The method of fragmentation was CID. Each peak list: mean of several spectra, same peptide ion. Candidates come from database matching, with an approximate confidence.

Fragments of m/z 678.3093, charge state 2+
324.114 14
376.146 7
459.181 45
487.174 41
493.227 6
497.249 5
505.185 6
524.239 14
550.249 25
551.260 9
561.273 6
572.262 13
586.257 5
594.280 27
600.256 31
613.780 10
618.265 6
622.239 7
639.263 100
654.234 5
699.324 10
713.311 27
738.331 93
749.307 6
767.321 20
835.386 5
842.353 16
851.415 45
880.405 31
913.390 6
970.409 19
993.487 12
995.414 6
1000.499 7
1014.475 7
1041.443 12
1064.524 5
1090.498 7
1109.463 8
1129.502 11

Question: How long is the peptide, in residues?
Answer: 11 residues long.

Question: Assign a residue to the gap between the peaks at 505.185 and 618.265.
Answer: Delta = 113.080; match: leucine or isoleucine (L/I) (residue mass 113.084).

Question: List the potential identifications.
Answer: EPDYLVN(+0.98)GEYR (confidence 99%)

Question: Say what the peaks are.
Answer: b3-18 324.114; PDY internal 376.146; b4-18 487.174; b4 505.185; y4 524.239; b5-18 600.256; y10^2 613.780; b5 618.265; y5-17 622.239; y5 639.263; b6-18 699.324; y6 738.331; y7 851.415; y8 1014.475; y9 1129.502

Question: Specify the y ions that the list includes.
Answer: y4, y5, y6, y7, y8, y9 and y10.